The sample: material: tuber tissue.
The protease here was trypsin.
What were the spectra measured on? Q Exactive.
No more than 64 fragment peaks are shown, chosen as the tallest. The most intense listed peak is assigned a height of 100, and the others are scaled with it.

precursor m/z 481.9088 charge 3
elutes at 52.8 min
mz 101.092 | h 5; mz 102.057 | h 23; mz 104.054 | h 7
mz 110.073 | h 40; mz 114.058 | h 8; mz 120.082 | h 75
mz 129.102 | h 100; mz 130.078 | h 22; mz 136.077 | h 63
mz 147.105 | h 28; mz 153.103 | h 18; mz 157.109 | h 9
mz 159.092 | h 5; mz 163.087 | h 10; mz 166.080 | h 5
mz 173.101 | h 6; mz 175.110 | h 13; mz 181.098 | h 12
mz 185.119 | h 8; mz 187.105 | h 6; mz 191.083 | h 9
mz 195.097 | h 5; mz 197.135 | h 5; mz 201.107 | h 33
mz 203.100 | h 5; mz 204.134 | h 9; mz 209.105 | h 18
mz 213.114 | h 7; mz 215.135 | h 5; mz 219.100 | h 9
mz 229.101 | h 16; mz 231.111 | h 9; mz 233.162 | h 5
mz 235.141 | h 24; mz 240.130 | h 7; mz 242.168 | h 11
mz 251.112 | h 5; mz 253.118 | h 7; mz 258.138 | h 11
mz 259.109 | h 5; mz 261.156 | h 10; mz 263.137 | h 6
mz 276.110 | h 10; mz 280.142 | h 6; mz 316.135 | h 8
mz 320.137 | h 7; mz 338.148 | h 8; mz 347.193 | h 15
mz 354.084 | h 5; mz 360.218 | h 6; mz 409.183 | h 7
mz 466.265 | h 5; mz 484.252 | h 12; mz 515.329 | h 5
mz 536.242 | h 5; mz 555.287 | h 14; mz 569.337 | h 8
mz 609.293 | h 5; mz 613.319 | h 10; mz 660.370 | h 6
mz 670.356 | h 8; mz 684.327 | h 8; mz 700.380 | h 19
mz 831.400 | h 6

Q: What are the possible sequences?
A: (+42.01)-ALKEEFEAHAEK [very strong, 99%]

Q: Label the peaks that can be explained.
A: 110.073 = immonium H; 120.082 = immonium F; 129.102 = y1-H2O+; 280.142 = internal AHA; 320.137 = internal EAH-H2O; 338.148 = internal EAH; 347.193 = y3+; 409.183 = internal EAHA; 466.265 = b4-H2O+; 484.252 = y4+; 536.242 = y9-H2O++; 555.287 = y5+; 609.293 = y10++; 613.319 = b5+; 684.327 = y6+; 831.400 = y7+